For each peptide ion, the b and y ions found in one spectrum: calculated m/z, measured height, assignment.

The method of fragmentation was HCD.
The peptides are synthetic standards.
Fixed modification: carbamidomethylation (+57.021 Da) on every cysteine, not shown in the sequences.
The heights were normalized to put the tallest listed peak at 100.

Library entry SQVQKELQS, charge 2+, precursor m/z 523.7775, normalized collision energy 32
106.050 (7) <y1>
216.098 (100) <b2>
234.108 (6) <y2>
315.166 (13) <b3>
350.685 (4) <b6^2>
443.225 (5) <b4>
471.256 (3) <b8^2>
571.320 (3) <b5>
604.330 (13) <y5>
700.362 (20) <b6>
732.389 (17) <y6>
813.446 (17) <b7>
831.457 (30) <y7>
941.505 (2) <b8>

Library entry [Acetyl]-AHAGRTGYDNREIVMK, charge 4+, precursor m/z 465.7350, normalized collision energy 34
147.113 (83) <y1>
251.114 (75) <b2>
268.140 (6) <b5^2>
278.153 (40) <y2>
322.151 (16) <b3>
347.175 (6) <b7^2>
377.222 (6) <y3>
379.172 (3) <b4>
414.531 (8) <b11^3>
428.707 (2) <b8^2>
442.555 (3) <y11^3>
445.250 (74) <y7^2>
457.545 (100) <b12^3>
486.220 (42) <b9^2>
495.239 (52) <b13^3>
513.596 (11) <y13^3>
528.262 (27) <b14^3>
535.274 (3) <b5>
537.275 (31) <y14^3>
571.942 (3) <b15^3>
582.962 (12) <y15^3>
621.292 (7) <b11^2>
663.330 (6) <y11^2>
685.813 (53) <b12^2>
741.380 (13) <y12^2>
742.355 (43) <b13^2>
769.891 (3) <y13^2>
791.890 (25) <b14^2>
805.409 (2) <y14^2>
971.433 (7) <b9>

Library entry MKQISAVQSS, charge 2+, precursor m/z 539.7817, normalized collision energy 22
106.050 (12) <y1>
193.082 (100) <y2>
260.143 (21) <b2>
321.140 (71) <y3>
379.715 (10) <b7^2>
388.201 (9) <b3>
420.209 (23) <y4>
443.744 (51) <b8^2>
487.260 (61) <b9^2>
491.246 (16) <y5>
501.285 (71) <b4>
578.278 (49) <y6>
588.317 (25) <b5>
659.354 (31) <b6>
691.362 (6) <y7>
758.423 (82) <b7>
819.421 (10) <y8>
886.482 (78) <b8>
947.516 (5) <y9>
973.514 (5) <b9>

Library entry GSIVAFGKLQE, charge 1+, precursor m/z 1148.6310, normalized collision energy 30
258.145 (25) <b3>
276.119 (9) <y2>
357.213 (33) <b4>
389.203 (10) <y3>
428.250 (52) <b5>
517.298 (50) <y4>
574.320 (79) <y5>
575.319 (24) <b6>
632.340 (12) <b7>
721.388 (43) <y6>
760.435 (16) <b8>
792.425 (32) <y7>
873.519 (100) <b9>
891.493 (11) <y8>
1001.578 (35) <b10>